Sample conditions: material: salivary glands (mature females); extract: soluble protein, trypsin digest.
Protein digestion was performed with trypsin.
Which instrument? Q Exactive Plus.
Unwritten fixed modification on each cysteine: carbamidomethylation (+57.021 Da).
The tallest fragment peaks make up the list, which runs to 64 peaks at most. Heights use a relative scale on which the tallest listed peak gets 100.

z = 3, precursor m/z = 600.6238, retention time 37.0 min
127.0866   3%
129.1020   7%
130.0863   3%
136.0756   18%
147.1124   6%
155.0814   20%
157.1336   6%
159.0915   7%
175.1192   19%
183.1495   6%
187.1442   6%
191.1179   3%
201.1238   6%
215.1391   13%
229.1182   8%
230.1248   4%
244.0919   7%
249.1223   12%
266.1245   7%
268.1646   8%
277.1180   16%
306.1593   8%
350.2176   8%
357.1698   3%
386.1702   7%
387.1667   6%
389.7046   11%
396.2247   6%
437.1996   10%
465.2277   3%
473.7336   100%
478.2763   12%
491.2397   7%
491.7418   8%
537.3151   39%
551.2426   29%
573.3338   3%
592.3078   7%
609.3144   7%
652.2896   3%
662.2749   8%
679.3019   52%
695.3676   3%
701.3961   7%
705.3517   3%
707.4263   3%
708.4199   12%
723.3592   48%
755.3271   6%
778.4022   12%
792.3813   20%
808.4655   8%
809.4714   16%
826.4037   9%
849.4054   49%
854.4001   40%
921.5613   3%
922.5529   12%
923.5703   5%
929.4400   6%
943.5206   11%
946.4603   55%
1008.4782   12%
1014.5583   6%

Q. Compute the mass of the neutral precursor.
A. Applying (m/z − 1.00728) × 3 yields 1798.850 Da.

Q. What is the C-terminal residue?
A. The residue is arginine (R).

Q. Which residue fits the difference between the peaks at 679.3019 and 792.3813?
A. The two peaks differ by 113.0794; this matches leucine or isoleucine (L/I), residue mass 113.0841.

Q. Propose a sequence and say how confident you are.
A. {"VLHQMGGMPGLQNMMR": "secure"}

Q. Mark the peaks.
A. 175.1192 [y1], 306.1593 [y2], 437.1996 [y3], 551.2426 [y4], 679.3019 [y5], 792.3813 [y6], 849.4054 [y7], 946.4603 [y8], 473.7336 [y8²⁺], 350.2176 [b3], 478.2763 [b4], 609.3144 [b5], 723.3592 [b7], 854.4001 [b8], 1008.4782 [b10], 662.2749 [y5-NH3], 929.4400 [y8-NH3], 705.3517 [b7-H2O], 695.3676 [a7], 826.4037 [a8], 127.0866 [internal PG-CO], 155.0814 [internal PG], 266.1245 [internal HQ], 268.1646 [internal PGL], 396.2247 [internal PGLQ]

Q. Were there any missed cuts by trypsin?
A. None.

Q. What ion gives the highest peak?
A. Peak m/z 473.7336 -> y8²⁺: the last 8 residues (PGLQNMMR), charge 2+.

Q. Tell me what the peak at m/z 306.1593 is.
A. mz=306.1593; ion=y2; description=the last 2 residues (MR), charge 1+